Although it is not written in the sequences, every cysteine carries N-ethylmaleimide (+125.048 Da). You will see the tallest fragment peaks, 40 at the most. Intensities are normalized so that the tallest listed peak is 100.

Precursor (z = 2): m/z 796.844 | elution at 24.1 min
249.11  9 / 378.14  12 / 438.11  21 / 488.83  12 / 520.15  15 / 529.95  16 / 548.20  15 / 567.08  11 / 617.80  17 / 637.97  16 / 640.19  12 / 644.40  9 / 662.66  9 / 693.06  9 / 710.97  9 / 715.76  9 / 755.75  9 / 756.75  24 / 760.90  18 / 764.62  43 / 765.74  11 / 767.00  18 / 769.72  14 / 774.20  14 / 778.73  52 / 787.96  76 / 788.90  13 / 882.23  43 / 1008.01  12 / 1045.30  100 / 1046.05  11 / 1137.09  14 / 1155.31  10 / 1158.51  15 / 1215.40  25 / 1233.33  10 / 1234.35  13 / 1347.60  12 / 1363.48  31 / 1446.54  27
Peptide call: M(+15.99)TEGIYDEAEYQK
Confidence: high, 99%
Monoisotopic mass: 1591.6712 Da; Neutral mass: 1591.673 Da; Residues the ladder does not order: M1-T2, Y11-Q12
Annotation: 1045.30 y8; 787.96 p-H2O++; 882.23 y7; 1446.54 b12; 1215.40 y10; 438.11 y3; 767.00 y6; 529.95 b5-H2O; 637.97 y5; 548.20 b5; 520.15 a5; 1158.51 y9; 378.14 b3; 567.08 y4; 1155.31 b10; 693.06 b6-H2O; 249.11 b2; 710.97 b6

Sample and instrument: The proteins underwent trypsin digestion. Note that the data were acquired on Orbitrap Fusion Lumos with CID fragmentation. MS2 resolution: low (0.5 m/z tolerance).